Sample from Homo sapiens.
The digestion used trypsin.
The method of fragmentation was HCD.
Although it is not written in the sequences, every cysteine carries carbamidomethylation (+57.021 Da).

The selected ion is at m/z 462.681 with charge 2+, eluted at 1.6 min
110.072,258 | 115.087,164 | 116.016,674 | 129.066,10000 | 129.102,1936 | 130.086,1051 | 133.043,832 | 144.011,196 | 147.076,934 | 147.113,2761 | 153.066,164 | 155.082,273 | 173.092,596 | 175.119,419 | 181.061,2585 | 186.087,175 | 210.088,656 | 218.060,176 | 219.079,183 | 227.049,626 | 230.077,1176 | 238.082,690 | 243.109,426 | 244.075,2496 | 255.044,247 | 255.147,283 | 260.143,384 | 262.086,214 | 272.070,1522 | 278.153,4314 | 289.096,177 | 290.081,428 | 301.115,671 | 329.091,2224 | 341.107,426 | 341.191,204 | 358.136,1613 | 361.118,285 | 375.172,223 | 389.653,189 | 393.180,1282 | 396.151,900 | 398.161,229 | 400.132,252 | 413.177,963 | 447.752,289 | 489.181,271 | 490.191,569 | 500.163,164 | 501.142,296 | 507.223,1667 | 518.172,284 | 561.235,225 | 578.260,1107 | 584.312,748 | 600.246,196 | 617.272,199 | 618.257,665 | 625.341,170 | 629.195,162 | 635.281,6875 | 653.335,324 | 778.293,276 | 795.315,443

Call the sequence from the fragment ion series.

Since the precursor at m/z 462.681 has charge 2+, its neutral mass is 923.347 Da.

y-ion series, C-terminus onward, starting at 19.018 (water plus a proton):
y1 147.113: +128.095 = K
y2 278.153: +131.040 = M
y3 393.180: +115.027 = D
y4 507.223: +114.043 = N
y5 578.260: +71.037 = A
y6 635.281: +57.021 = G
y7 795.315: +160.034 = C(+57.02)
Beyond the last y ion, up to the whole peptide (MH+): 129.04 = E

The match is the peptide ECGANDMK. Its calculated mass is 923.348 Da.

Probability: 99%
Explained peaks:
- internal GA, 129.066
- y1-H2O+, 129.102
- y1-NH3+, 130.086
- immonium C(cam), 133.043
- y1+, 147.113
- internal AN, 186.087
- internal CG, 218.060
- internal ND, 230.077
- internal GAN, 243.109
- y2-H2O+, 260.143
- a2+, 262.086
- b2-H2O+, 272.070
- y2+, 278.153
- internal CGA, 289.096
- b2+, 290.081
- internal AND, 301.115
- b3-H2O+, 329.091
- internal GAND, 358.136
- internal NDM, 361.118
- y3-H2O+, 375.172
- y3+, 393.180
- y7++, 398.161
- b4-H2O+, 400.132
- y4-NH3+, 490.191
- y4+, 507.223
- y5-NH3+, 561.235
- y5+, 578.260
- y6-H2O+, 617.272
- y6-NH3+, 618.257
- b6-H2O+, 629.195
- y6+, 635.281
- y7-NH3+, 778.293
- y7+, 795.315